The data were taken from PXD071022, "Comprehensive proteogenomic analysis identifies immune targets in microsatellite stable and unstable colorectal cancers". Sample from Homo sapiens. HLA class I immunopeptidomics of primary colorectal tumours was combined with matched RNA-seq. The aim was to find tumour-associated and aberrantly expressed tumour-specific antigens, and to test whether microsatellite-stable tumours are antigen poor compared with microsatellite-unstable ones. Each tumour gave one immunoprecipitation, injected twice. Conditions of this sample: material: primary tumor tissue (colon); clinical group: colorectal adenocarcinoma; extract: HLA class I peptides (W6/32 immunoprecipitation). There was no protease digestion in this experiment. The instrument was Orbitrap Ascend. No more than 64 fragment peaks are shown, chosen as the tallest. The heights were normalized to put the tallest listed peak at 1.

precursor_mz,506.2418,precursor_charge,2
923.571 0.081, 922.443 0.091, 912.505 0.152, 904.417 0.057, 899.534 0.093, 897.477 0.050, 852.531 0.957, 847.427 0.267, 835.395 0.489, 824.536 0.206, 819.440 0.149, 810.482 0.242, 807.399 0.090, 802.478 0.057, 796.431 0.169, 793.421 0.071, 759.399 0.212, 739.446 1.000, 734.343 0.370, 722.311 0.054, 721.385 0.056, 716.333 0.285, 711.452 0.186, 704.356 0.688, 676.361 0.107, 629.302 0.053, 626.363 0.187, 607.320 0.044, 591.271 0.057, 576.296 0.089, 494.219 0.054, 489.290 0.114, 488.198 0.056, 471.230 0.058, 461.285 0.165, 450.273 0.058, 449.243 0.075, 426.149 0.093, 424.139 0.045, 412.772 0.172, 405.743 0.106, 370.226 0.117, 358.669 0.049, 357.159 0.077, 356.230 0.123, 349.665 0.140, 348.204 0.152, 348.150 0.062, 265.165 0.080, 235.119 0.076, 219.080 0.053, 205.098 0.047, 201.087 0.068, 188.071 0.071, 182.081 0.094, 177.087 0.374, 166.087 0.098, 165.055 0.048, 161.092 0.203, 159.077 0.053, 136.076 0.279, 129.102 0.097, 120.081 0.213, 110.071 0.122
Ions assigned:
177.087,y2
348.204,b3
576.296,b5
704.356,b6
835.395,b7
159.077,y2-H2O
904.417,b8-H2O
676.361,a6
807.399,a7
357.159,internal PMQ
488.198,internal PMQM
494.219,internal HPMQ
591.271,internal PHPMQ
722.311,internal PHPMQM
110.071,Imm-H
Putative peptide: LPHPMQMSA
Reliability: very strong, 99%
Other possibilities: none found
Modified residues: none | Molecular formula: C43H70N12O12S2 | Theoretical neutral mass: 1010.4678 Da | Mass error: +1.3 ppm | Explained intensity: 24% | Backbone bonds with an ion: 4 of 8 | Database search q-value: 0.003 | Taxon: Homo sapiens | Precursor neutral mass: 1010.469 Da